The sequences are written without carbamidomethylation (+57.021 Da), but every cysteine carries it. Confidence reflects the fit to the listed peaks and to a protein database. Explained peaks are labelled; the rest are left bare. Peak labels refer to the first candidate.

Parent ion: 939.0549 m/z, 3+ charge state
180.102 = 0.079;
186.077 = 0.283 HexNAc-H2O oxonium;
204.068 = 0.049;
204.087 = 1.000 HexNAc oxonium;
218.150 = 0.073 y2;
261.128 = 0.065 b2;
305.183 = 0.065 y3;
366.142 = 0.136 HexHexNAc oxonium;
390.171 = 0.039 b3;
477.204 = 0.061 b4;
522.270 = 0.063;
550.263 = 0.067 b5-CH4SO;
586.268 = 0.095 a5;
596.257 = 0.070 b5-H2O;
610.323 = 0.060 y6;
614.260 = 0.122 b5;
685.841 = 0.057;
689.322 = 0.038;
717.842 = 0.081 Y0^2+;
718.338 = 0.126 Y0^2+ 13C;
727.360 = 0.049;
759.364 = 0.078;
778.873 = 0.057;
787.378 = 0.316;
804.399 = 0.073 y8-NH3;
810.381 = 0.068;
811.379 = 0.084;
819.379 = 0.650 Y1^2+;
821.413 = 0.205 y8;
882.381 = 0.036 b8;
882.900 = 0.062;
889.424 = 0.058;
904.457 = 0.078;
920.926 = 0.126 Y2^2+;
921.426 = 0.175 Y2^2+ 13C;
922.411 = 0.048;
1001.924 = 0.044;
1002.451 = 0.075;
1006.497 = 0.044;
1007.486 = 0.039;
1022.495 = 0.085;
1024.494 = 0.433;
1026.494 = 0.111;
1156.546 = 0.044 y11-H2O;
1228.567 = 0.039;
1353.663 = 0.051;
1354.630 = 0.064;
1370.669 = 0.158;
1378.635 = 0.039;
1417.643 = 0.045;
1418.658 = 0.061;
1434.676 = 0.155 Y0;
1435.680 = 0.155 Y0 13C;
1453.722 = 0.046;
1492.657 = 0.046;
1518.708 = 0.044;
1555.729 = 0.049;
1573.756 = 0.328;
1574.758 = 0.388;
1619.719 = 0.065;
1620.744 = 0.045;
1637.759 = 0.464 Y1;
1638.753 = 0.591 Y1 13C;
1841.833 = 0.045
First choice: IM[+15.9949]ESHPN[+1378.4757]GTFSAK selected as M+2
Probability: 0.90
Competing matches: none in contention
Modifications: oxidation on M2 and an N-glycan of composition HexNAc2Hex6 on N7 | Formula: C113H181N19O61S | Theoretical neutral mass: 2812.1366 Da | Neutral mass: 2814.143 Da (M+2 peak) | Stretches of unproven order: I1-M2, P6-N7, T9-F10, A12-K13

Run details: The peptides result from digestion with trypsin. Recorded with HCD fragmentation (instrument: Q Exactive).